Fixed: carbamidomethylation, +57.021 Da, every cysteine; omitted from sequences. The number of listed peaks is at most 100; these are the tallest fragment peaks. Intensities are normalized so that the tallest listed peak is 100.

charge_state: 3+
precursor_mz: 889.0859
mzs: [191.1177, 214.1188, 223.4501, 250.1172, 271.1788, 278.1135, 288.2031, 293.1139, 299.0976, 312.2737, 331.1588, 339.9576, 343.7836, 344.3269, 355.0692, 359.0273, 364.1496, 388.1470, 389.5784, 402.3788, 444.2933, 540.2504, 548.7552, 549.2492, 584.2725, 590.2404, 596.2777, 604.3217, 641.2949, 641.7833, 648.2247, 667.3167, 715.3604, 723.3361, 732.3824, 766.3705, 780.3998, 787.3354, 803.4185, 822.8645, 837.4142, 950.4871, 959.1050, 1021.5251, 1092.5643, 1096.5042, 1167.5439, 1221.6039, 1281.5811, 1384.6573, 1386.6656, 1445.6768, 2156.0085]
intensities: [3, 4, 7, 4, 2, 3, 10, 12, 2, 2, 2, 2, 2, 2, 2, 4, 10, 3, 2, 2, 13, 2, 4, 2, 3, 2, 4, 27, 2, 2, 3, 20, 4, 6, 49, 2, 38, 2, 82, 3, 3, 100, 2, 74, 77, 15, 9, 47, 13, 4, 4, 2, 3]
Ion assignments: 288.2031 (y2), 444.2933 (y4), 604.3217 (y5), 732.3824 (y6), 803.4185 (y7), 950.4871 (y8), 1021.5251 (y9), 1092.5643 (y10), 1221.6039 (y11), 1384.6573 (y12), 214.1188 (b3), 596.2777 (b7), 667.3167 (b8), 780.3998 (b9), 837.4142 (b10), 1096.5042 (b13), 548.7552 (b13++), 1167.5439 (b14), 584.2725 (b14++), 1281.5811 (b15), 641.2949 (b15++), 822.8645 (b18++), 271.1788 (y2-NH3), 715.3604 (y6-NH3), 250.1172 (int NY-CO), 278.1135 (int NY), 293.1139 (int YE), 364.1496 (int YEA), 388.1470 (int SDAN)
Best match: AAASHTGALGGSDANYEAAFAQCGVIR
Conf.: 99%
Chemical formula: C112H173N35O39S | Calculated mass: 2664.2351 Da | Matched intensity: 91% | Cleavages seen: 17 of 26 | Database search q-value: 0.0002 | From protein: Acetyl-CoA synthetase (ADP-forming) (NVIE_024650, A0A060HJJ1) | Protein's organism: Nitrososphaera viennensis | Stretches of unproven order: S4-G7, G11-D13, G24-V25, I26-R27

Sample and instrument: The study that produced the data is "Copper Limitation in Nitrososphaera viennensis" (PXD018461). Derived from Nitrososphaera viennensis EN76. Proteins were proteolysed with trypsin. Instrument of acquisition: Q Exactive Plus. Note that fragments of known charge are reported as if singly charged.